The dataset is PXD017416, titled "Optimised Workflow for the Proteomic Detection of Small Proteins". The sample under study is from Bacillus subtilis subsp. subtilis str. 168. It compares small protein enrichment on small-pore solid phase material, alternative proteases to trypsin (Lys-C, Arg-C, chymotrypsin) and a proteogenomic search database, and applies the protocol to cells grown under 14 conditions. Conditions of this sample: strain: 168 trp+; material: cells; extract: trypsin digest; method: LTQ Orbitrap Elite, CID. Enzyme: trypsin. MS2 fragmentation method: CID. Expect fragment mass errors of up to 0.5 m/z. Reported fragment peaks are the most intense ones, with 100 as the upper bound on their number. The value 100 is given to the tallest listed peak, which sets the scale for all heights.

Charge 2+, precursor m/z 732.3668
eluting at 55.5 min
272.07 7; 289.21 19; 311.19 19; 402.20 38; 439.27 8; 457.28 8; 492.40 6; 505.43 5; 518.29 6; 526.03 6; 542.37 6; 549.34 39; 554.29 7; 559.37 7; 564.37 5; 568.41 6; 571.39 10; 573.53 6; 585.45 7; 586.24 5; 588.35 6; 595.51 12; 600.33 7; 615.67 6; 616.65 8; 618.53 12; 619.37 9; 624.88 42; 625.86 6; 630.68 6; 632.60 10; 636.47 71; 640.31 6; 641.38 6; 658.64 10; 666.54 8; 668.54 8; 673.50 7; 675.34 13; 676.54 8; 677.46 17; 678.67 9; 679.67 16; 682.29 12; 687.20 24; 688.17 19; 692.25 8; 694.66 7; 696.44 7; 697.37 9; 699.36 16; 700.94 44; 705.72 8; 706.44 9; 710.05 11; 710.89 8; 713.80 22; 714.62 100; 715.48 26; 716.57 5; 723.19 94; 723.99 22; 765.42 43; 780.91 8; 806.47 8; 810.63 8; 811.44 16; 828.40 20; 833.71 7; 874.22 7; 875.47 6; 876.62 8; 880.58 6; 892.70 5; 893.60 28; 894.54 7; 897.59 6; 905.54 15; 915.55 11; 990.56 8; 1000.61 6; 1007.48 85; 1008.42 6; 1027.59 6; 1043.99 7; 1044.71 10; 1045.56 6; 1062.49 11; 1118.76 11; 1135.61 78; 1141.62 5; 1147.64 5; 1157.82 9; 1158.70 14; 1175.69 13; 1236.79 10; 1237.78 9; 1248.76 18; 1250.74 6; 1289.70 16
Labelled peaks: y2-NH3 272.07; y2 289.21; b3-H2O 311.19; y3 402.20; b4-H2O 439.27; b4 457.28; y4 549.34; b5-NH3 554.29; y9++ 568.41; b5 571.39; y10++ 624.88; y5 636.47; y11++ 675.34; b6-NH3 682.29; b6 699.36; prec-H2O++ 723.19; y6 765.42; b7-NH3 811.44; b7 828.40; y7 893.60; y7 isotope 894.54; b8-H2O 897.59; b8 915.55; y8 1007.48; y8 isotope 1008.42; b9 1062.49; y9 1135.61; a10 1147.64; b10 1175.69; y10 1248.76; b11 1289.70
Likeliest peptide: (+57.02)-GTIQNQESFLNR
Match probability: 50%
Other contenders: none of these, probability 50%
Neutral mass: 1462.719 Da